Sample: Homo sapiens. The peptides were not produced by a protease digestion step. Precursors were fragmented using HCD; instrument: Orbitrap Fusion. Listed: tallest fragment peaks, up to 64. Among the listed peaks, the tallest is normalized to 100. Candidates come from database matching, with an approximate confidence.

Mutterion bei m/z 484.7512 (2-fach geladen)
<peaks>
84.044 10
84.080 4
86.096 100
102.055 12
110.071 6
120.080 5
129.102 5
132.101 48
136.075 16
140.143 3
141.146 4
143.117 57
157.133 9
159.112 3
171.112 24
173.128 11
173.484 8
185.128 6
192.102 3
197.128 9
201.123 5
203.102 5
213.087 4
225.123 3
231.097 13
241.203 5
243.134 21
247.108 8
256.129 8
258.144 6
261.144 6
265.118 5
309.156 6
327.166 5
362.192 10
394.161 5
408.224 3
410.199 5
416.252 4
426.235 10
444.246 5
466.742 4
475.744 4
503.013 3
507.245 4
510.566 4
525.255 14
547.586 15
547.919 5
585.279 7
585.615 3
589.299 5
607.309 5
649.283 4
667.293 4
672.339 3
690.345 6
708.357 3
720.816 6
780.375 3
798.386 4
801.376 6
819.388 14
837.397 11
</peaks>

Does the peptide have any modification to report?
No, none.

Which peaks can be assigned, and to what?
84.04: E-H2O immonium, 86.10: L/I immonium, 102.06: E immonium, 132.10: y1, 136.08: Y immonium, 143.12: a2, 171.11: b2, 173.13: int(LS-CO), 201.12: int(LS), 203.10: int(TE-CO), 213.09: int(TE-H2O), 231.10: int(TE), 243.13: y2-H2O, 247.11: int(YT-H2O), 258.14: b3, 261.14: y2, 265.12: int(YT), 327.17: b4-H2O, 362.19: y3, 394.16: int(YTE), 416.25: a5, 426.24: b5-H2O, 444.25: b5, 475.74: precursor-H2O^2, 507.25: y4-H2O, 525.26: y4, 589.30: b6-H2O, 607.31: b6, 690.35: b7-H2O, 708.36: b7, 780.38: y7-H2O, 798.39: y7, 819.39: b8-H2O, 837.40: b8

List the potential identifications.
GLSSVYTEL (99%)

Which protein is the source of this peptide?
Probable UDP-sugar transporter protein SLC35A4 (SLC35A4, Q96G79), residues 200 to 208.

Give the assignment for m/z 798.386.
m/z 798.386, ion y7, the last 7 residues (SSVYTEL), charge 1+.